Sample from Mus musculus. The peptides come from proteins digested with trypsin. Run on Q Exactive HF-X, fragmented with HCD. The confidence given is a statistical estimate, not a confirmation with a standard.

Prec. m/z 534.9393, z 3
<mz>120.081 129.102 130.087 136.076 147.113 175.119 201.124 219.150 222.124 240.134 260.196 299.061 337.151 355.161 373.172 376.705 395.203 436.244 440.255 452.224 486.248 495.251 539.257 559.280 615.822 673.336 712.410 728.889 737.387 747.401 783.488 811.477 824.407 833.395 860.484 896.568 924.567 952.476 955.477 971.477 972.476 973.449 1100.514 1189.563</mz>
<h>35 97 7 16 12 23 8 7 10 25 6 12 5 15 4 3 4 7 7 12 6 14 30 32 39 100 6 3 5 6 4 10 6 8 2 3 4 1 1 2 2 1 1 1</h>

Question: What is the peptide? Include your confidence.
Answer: EKDIQRFFSGYGR (near certain, 99%)

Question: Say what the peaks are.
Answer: 673.336 = y11 2+, 615.822 = y10 2+, 120.081 = Imm-F, 559.280 = y9 2+, 539.257 = y5, 240.134 = b2-H2O, 175.119 = y1, 136.076 = Imm-Y, 355.161 = b3-H2O, 495.251 = y8 2+, 452.224 = y4, 833.395 = y7, 737.387 = y12 2+, 373.172 = b3, 395.203 = y3, 376.705 = b6-H2O 2+, 972.476 = y8-NH3, 971.477 = y8-H2O